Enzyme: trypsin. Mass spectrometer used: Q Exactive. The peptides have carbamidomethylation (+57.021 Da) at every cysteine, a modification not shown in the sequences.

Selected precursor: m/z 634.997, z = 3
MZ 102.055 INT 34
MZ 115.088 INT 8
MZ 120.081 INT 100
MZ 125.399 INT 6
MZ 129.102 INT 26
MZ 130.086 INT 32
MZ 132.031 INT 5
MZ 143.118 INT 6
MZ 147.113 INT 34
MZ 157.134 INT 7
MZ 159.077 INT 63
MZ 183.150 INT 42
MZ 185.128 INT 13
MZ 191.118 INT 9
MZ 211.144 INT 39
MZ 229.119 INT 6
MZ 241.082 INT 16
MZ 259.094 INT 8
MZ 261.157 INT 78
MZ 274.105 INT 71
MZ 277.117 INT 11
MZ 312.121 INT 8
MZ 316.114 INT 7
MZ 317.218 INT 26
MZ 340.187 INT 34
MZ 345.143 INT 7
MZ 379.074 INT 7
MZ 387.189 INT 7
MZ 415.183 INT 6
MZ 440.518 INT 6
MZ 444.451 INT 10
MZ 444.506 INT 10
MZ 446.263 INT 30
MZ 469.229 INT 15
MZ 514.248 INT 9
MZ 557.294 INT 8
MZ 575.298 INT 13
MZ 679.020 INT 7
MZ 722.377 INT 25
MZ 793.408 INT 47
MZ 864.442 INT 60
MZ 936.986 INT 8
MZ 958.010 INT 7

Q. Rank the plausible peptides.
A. SADLPLEEALAAFEEGIK
Estimated confidence: 99%

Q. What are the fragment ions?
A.
ion	m/z
imm(F)	120.081
b3	274.105
b2	159.077
y8	864.442
y7	793.408
int LP-CO	183.150
int LP	211.144
imm(E)	102.055
int PLE	340.187
y1	147.113
y1-NH3	130.086
y4	446.263
y3	317.218
y1-H2O	129.102
y6	722.377
int EE-H2O	241.082
int PLEE	469.229
y5	575.298
int AL	185.128
int FE	277.117
y5-H2O	557.294
int EE	259.094
int EEG	316.114
int AL-CO	157.134
b4	387.189
int DL	229.119

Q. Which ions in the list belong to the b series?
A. b2, b3 and b4.

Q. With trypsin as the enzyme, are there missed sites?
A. There are none.

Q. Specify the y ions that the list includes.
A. y1, y3, y4, y5, y6, y7 and y8.